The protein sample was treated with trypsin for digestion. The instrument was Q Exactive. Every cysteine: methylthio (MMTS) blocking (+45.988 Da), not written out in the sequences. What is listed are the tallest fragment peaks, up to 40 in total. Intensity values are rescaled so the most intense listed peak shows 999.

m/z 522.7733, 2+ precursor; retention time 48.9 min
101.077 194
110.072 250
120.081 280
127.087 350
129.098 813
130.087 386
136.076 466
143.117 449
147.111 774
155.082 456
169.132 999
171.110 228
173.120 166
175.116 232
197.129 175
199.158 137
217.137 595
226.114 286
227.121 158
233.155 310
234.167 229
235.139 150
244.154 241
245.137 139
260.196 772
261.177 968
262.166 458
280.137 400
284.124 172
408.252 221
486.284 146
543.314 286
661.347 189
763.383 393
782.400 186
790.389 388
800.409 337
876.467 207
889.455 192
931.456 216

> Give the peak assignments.
147.111	y(1)
260.196	y(2)
217.137	a(2)
130.087	y(1)-NH3
800.409	y(7)
543.314	y(5)
931.456	y(8)
782.400	y(7)-H2O
284.124	int GPE
227.121	b(2)-H2O
235.139	y(4)-NH3^2
486.284	y(4)

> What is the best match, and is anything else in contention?
LMEQGPELK, 0.99

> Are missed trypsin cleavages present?
None.